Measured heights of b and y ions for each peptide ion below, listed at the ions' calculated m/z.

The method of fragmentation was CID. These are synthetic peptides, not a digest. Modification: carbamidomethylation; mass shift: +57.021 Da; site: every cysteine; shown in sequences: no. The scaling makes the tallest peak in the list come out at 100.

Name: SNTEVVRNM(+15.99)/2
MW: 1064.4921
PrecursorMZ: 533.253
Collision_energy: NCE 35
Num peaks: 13
166.053 3 y1+
202.082 11 b2+
280.096 20 y2+
303.130 10 b3+
432.173 35 b4+
436.197 100 y3+
489.737 4 y8++
630.309 42 b6+
634.334 55 y5+
763.377 25 y6+
786.410 34 b7+
864.424 34 y7+
900.453 13 b8+

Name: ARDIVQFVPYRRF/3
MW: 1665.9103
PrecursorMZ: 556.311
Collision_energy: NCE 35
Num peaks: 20
228.146 6 b2+
342.195 6 b6++
343.172 17 b3+
369.706 6 y5++
415.730 11 b7++
419.240 6 y6++
456.257 17 b4+
465.264 6 b8++
478.288 11 y3+
492.774 11 y7++
513.790 6 b9++
606.338 17 y9++
662.880 61 y10++
673.372 17 b11++
683.383 50 b6+
720.393 100 y11++
738.405 22 y5+
751.423 6 b12++
830.452 44 b7+
929.520 11 b8+

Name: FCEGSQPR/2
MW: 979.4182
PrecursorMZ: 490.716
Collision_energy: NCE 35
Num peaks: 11
175.119 2 y1+
272.172 24 y2+
308.106 41 b2+
400.230 7 y3+
417.182 19 y7++
437.149 16 b3+
544.284 39 y5+
581.202 2 b5+
673.326 100 y6+
709.261 8 b6+
833.357 4 y7+

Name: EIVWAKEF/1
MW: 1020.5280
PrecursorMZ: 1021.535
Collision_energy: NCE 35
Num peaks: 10
342.202 3 b3+
423.224 18 y3+
494.261 15 y4+
528.282 8 b4+
599.319 41 b5+
680.340 31 y5+
727.414 12 b6+
779.409 13 y6+
856.456 100 b7+
892.493 7 y7+

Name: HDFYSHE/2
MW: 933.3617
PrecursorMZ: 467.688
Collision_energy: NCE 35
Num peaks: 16
148.060 4 y1+
253.093 64 b2+
268.111 2 y4++
285.119 18 y2+
325.632 2 b5++
341.645 1 y5++
372.151 21 y3+
394.162 100 b6++
399.159 3 y6++
400.162 9 b3+
535.215 19 y4+
563.225 12 b4+
650.257 36 b5+
682.283 71 y5+
787.316 12 b6+
797.310 56 y6+

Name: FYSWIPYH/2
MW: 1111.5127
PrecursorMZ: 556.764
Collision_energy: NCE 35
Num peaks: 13
311.139 37 b2+
319.140 1 y2+
398.171 15 b3+
401.698 3 y6++
416.193 53 y3+
483.229 2 y7++
529.277 38 y4+
584.250 5 b4+
697.334 19 b5+
715.356 19 y5+
802.388 100 y6+
957.451 3 b7+
965.452 2 y7+

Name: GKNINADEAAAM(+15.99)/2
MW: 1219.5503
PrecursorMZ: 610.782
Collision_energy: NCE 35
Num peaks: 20
237.090 37 y2+
308.127 14 y3+
357.182 2 b7++
379.165 17 y4+
413.251 5 b4+
457.222 4 b9++
492.741 11 b10++
508.207 12 y5+
527.294 16 b5+
528.259 22 b11++
582.272 5 y11++
598.331 18 b6+
623.234 6 y6+
694.271 8 y7+
713.358 27 b7+
808.314 7 y8+
842.400 31 b8+
913.437 42 b9+
984.474 71 b10+
1055.512 100 b11+

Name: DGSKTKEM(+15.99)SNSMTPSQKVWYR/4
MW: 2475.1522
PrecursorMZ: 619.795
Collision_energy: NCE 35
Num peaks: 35
312.169 1 y4++
338.182 3 y2+
376.216 2 y5++
432.557 1 y10+++
483.761 2 y7++
489.230 4 b5+
524.262 22 y3+
532.288 13 y8++
533.233 4 b15+++
547.743 1 b10++
575.919 15 b16+++
577.604 7 y14+++
582.812 14 y9++
591.259 100 b11++
623.330 6 y4+
648.332 4 y10++
651.640 6 b18+++
656.779 2 b12++
663.317 3 y16+++
691.848 15 y11++
697.000 16 y17+++
707.303 8 b13++
739.698 8 y18+++
748.869 5 y12++
751.425 11 y5+
755.829 1 b14++
768.709 3 y19+++
792.385 6 y13++
799.345 2 b15++
863.375 6 b16++
879.484 2 y6+
927.422 2 b17++
930.424 1 y15++
966.516 2 y7+
1063.568 3 y8+